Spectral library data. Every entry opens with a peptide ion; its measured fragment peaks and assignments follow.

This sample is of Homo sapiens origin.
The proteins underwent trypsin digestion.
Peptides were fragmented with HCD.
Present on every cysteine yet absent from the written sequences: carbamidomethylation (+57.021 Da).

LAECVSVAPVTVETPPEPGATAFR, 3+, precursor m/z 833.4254
173.129 (9) = int. VT-CO
175.118 (15) = y1+
185.129 (9) = b2+
185.165 (5)
197.130 (6) = int. PV
199.108 (7) = int. TP
201.123 (12) = int. VT
213.160 (7)
226.119 (6) = int. PGA
227.103 (8) = int. PE
229.119 (6) = int. VE
280.165 (21) = int. PVT-H2O
294.181 (5)
298.175 (10) = int. PVT
324.157 (7) = int. PPE
353.219 (8)
360.197 (8) = y7++
365.219 (5)
369.224 (8)
436.258 (6)
473.243 (7) = y9++
521.768 (94) = y10++
526.293 (6)
572.296 (5) = y11++
573.275 (7) = b5+
597.331 (6)
615.322 (5)
622.328 (6) = y6+
627.337 (8) = int. PVTVET
640.378 (6)
644.819 (25)
673.362 (6)
683.351 (9)
691.382 (8)
719.381 (38) = y7+
759.378 (7) = b7+
778.154 (6)
778.392 (6)
802.162 (8)
804.467 (13)
812.406 (8) = b8-H2O+
822.466 (6)
826.440 (8)
830.406 (15) = b8+
837.494 (7)
842.423 (6)
848.435 (8) = y8+
945.474 (32) = y9+
1024.525 (9) = y10-H2O+
1027.493 (7)
1042.529 (100) = y10+
1046.570 (9)
1084.523 (6) = y21-NH3++
1109.564 (7) = b11-H2O+
1125.589 (6) = y11-H2O+
1127.593 (6) = b11+
1143.580 (18) = y11+
1153.671 (7)
1168.603 (5)
1191.599 (7)
1254.618 (9) = y12-H2O+
1272.615 (10) = y12+
1273.640 (6)
1288.635 (19)
Conf.: very high

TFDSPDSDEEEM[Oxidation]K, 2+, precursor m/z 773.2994
110.725 (2)
118.425 (3)
120.081 (4) = Imm-F
129.103 (3) = y1-H2O+
133.278 (4)
152.468 (3)
203.067 (8) = int. DS
221.129 (100) = a2+
249.124 (34) = b2+
250.124 (5)
263.101 (7) = int. FD
281.981 (5)
305.991 (40)
339.002 (4)
364.152 (29) = b3+
405.180 (6) = y3-H2O+
417.010 (5)
548.213 (11) = y9++
681.279 (6) = y5+
752.721 (8)
883.322 (6)
998.354 (8) = y8+
1031.418 (22) = y9-CH4SO+
1095.417 (48) = y9+
1182.448 (7) = y10+
1233.491 (7)
1297.475 (30) = y11+
Conf.: very high